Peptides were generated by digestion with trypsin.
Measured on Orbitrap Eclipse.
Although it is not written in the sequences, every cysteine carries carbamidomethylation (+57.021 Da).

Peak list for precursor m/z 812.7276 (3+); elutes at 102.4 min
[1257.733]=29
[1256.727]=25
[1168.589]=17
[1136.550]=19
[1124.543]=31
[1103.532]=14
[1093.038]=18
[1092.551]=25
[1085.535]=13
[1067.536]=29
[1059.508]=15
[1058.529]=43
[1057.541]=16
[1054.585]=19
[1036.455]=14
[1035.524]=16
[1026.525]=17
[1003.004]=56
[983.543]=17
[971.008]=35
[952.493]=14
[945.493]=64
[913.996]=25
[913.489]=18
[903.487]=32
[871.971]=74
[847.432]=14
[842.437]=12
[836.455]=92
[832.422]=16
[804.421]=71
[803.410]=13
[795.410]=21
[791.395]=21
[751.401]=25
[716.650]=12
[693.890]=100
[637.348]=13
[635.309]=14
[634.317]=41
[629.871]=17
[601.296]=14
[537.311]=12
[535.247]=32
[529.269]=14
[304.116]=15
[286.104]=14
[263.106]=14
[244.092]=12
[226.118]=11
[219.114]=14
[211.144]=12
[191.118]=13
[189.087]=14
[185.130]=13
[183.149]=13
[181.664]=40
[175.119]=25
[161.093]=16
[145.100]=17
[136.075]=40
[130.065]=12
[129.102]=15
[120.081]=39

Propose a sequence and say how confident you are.
TSDQDM(ox)AGLDLRDVVGIVSGSER (99%)

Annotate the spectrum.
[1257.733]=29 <n/a>
[1256.727]=25 <n/a>
[1168.589]=17 <n/a>
[1136.550]=19 <n/a>
[1124.543]=31 <y21(2+)>
[1103.532]=14 <n/a>
[1093.038]=18 <n/a>
[1092.551]=25 <y21-CH4SO(2+)>
[1085.535]=13 <n/a>
[1067.536]=29 <n/a>
[1059.508]=15 <n/a>
[1058.529]=43 <y20-NH3(2+)>
[1057.541]=16 <n/a>
[1054.585]=19 <n/a>
[1036.455]=14 <n/a>
[1035.524]=16 <n/a>
[1026.525]=17 <n/a>
[1003.004]=56 <y19(2+)>
[983.543]=17 <n/a>
[971.008]=35 <y19-CH4SO(2+)>
[952.493]=14 <n/a>
[945.493]=64 <y18(2+)>
[913.996]=25 <y18-CH4SO(2+) 13C>
[913.489]=18 <y18-CH4SO(2+)>
[903.487]=32 <y9>
[871.971]=74 <y17(2+)>
[847.432]=14 <n/a>
[842.437]=12 <n/a>
[836.455]=92 <y16(2+)>
[832.422]=16 <n/a>
[804.421]=71 <y8>
[803.410]=13 <n/a>
[795.410]=21 <n/a>
[791.395]=21 <parent-CH4SO(3+)>
[751.401]=25 <y14(2+)>
[716.650]=12 <n/a>
[693.890]=100 <y13(2+)>
[637.348]=13 <y12(2+)>
[635.309]=14 <n/a>
[634.317]=41 <y6>
[629.871]=17 <n/a>
[601.296]=14 <n/a>
[537.311]=12 <n/a>
[535.247]=32 <y5>
[529.269]=14 <n/a>
[304.116]=15 <b3>
[286.104]=14 <b3-H2O>
[263.106]=14 <n/a>
[244.092]=12 <internal DQ>
[226.118]=11 <n/a>
[219.114]=14 <n/a>
[211.144]=12 <n/a>
[191.118]=13 <n/a>
[189.087]=14 <b2>
[185.130]=13 <n/a>
[183.149]=13 <n/a>
[181.664]=40 <n/a>
[175.119]=25 <y1>
[161.093]=16 <a2>
[145.100]=17 <n/a>
[136.075]=40 <n/a>
[130.065]=12 <n/a>
[129.102]=15 <n/a>
[120.081]=39 <n/a>

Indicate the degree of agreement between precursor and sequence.
The calculated m/z equals 812.7272; accordingly, the error equals +0.5 ppm.

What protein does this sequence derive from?
Long-chain-fatty-acid--AMP ligase FadD26 (fadD26, P9WQ43), residues 280 to 302.